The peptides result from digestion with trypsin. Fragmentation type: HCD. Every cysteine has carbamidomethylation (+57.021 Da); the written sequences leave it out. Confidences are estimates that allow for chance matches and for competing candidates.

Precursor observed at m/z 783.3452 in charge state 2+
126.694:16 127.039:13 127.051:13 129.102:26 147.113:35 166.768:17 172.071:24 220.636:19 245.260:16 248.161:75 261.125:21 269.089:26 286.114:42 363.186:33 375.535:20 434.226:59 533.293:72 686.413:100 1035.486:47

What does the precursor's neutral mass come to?
Neutral mass: 1564.676 Da; formula: (m/z − 1.00728) × 2.

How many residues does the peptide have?
15 residues.

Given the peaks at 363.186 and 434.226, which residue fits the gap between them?
They sit 71.040 apart, and that matches alanine (A) (residue mass 71.037).

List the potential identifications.
NGNSGTDNCIVADTK (99%)

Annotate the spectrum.
* 129.102 = y1-H2O
* 147.113 = y1
* 172.071 = b2
* 248.161 = y2
* 269.089 = b3-NH3
* 286.114 = b3
* 363.186 = y3
* 434.226 = y4
* 533.293 = y5
* 1035.486 = y9

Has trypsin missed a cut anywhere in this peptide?
The peptide contains none.

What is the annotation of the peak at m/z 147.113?
The signal at m/z 147.113 corresponds to y1, namely the last residue (K), charge 1+.

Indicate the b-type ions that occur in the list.
b2 and b3.